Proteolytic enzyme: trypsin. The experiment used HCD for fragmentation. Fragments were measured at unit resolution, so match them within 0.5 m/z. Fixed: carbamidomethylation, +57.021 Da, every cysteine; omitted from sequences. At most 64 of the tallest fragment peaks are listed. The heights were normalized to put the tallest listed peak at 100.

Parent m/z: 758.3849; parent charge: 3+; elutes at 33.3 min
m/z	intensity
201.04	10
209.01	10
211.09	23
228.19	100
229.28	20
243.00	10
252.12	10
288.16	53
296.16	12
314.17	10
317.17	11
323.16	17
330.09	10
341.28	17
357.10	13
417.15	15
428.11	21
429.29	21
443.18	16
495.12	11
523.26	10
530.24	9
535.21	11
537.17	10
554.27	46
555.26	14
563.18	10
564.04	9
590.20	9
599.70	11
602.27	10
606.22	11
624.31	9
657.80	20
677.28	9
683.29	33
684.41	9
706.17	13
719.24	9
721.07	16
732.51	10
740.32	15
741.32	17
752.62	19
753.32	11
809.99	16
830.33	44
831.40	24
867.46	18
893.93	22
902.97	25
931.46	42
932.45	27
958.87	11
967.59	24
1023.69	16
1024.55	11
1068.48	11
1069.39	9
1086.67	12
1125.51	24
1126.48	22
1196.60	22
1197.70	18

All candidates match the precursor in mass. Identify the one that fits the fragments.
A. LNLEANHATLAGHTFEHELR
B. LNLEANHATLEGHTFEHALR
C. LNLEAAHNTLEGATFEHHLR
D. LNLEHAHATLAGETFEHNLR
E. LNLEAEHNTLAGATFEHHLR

LNLEANHATLAGHTFEHELR, listed as A. b and y ion matches: 18 for A, 8 for B, 7 for C, 6 for D and 5 for E.

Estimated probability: 0.99
Assigned peaks:
b(2)-NH3	211.09
b(2)	228.19
y(2)	288.16
b(3)-H2O	323.16
b(3)	341.28
y(3)	417.15
b(5)-H2O	523.26
y(4)	554.27
y(4) iso1	555.26
y(16)+++	602.27
y(5)	683.29
y(5) iso1	684.41
y(12)++	706.17
y(13)++	741.32
precursor-H2O+++	752.62
y(14)++	809.99
y(6)	830.33
y(6) iso1	831.40
y(7)	931.46
y(7) iso1	932.45
y(18)++	1023.69
y(8)	1068.48
y(8) iso1	1069.39
y(9)	1125.51
y(10)	1196.60
y(10) iso1	1197.70